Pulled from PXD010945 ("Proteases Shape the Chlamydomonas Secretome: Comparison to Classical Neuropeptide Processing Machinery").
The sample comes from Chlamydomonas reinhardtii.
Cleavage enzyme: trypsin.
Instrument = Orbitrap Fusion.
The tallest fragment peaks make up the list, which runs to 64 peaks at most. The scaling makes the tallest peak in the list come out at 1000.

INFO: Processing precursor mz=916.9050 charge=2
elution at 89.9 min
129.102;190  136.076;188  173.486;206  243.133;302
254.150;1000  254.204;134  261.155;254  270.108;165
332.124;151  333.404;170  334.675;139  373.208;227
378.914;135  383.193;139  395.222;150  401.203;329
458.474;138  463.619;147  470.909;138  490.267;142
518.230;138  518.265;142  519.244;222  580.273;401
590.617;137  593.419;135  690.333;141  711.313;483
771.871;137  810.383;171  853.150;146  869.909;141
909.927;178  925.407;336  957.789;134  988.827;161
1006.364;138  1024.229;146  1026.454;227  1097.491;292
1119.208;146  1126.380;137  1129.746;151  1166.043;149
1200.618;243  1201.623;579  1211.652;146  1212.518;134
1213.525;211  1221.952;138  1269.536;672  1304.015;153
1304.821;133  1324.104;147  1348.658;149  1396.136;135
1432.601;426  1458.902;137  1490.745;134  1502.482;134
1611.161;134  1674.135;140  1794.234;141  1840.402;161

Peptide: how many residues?
The peptide is 17 residues long.

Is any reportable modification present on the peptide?
No, there is none to report.

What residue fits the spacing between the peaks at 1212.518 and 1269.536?
That is a gap of 57.018, so it matches glycine (G) (residue mass 57.021).

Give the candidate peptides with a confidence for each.
GTLEYGDATDVMGDFNK (99%)

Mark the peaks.
y1-H2O (129.10) | immonium Y (136.08) | b3-H2O (254.15) | y2 (261.16) | a4 (373.21) | b4-H2O (383.19) | b4 (401.20) | y5 (580.27) | y6 (711.31) | y7 (810.38) | y8 (925.41) | y9 (1026.45) | y10 (1097.49) | y11 (1212.52) | y12 (1269.54) | y13 (1432.60)

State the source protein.
Autolysin (P31178), residues 410 to 426; the same sequence is also encoded elsewhere (other genes: 2).

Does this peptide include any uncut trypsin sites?
It has none.